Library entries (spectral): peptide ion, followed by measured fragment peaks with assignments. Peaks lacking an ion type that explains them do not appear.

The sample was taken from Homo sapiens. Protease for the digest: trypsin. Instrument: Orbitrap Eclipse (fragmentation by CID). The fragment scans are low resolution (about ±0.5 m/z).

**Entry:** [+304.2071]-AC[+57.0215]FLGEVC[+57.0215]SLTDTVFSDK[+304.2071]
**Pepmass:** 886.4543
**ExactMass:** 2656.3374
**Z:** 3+
{451.3, 10} = y_1+
{566.3, 14} = y_2+
{567.3, 6} = y_2+ 13C
{653.4, 23} = y_3+
{712.5, 8} = b_10-H2O++
{771.7, 12} = b_11++
{800.4, 43} = y_4+
{801.4, 11} = y_4+ 13C
{836.4, 14} = b_5-NH3+
{871.1, 10} = b_13-H2O++
{920.6, 100} = b_14-H2O++
{929.7, 12} = b_14++
{931.4, 6} = y_14++
{964.5, 5} = b_6-H2O+
{993.9, 5} = b_15-H2O++
{1003.2, 19} = b_15++
{1046.7, 18} = b_16++
{1081.6, 8} = b_7+
{1115.6, 6} = y_7+
{1241.5, 6} = b_8+
{1441.7, 7} = b_10+
Assignment confidence: confident, 99%

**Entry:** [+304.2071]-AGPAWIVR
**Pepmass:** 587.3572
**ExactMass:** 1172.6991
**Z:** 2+
{348.2, 19} = a_1+
{376.2, 48} = b_1+
{433.3, 25} = b_2+
{573.3, 43} = y_4+
{601.4, 44} = b_4+
{741.4, 31} = y_6+
{787.5, 90} = b_5+
{788.5, 15} = b_5+ 13C
{798.5, 94} = y_7+
{799.6, 34} = y_7+ 13C
{900.6, 77} = b_6+
{999.6, 100} = b_7+
{1000.6, 14} = b_7+ 13C
Assignment confidence: confident, 99%

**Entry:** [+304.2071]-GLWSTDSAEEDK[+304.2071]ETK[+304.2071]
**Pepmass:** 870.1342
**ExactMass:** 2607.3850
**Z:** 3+
{362.2, 7} = b_1+
{451.3, 13} = y_1+
{475.4, 16} = b_2+
{552.4, 18} = y_2+
{557.5, 93} = y_4++
{615.0, 20} = y_5++
{633.6, 10} = a_3+
{661.5, 19} = b_3+
{679.6, 24} = y_6++
{681.5, 13} = y_3+
{779.7, 7} = y_8++
{823.1, 100} = y_9++
{849.5, 8} = b_5+
{931.2, 11} = y_11++
{964.6, 80} = b_6+ or b_12++
{974.7, 30} = y_12++
{1029.2, 44} = b_13++
{1067.6, 18} = y_13++
{1113.7, 11} = y_4+
{1228.8, 36} = y_5+
{1251.6, 12} = b_9+
{1380.7, 8} = b_10+
{1495.7, 41} = b_11+
{1496.7, 23} = b_11+ 13C
Assignment confidence: confident, 99%

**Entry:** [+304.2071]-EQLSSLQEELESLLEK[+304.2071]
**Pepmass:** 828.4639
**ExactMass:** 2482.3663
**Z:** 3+
{451.3, 33} = y_1+
{452.3, 5} = y_1+ 13C
{580.4, 62} = y_2+
{581.4, 17} = y_2+ 13C
{674.8, 10} = b_9++
{675.4, 19} = b_3+
{676.4, 5} = b_3+ 13C
{693.5, 38} = y_3+
{694.5, 9} = y_3+ 13C
{731.6, 23} = b_10++
{796.1, 26} = b_11++
{818.3, 11} = y_11++
{839.6, 14} = b_12++
{887.2, 100} = b_13-H2O++
{893.6, 13} = y_5+
{896.2, 17} = b_13++ or y_13-H2O++
{952.8, 67} = b_14++
{962.6, 5} = b_6+
{1017.3, 21} = b_15++
{1135.8, 8} = y_7+
Assignment confidence: confident, 99%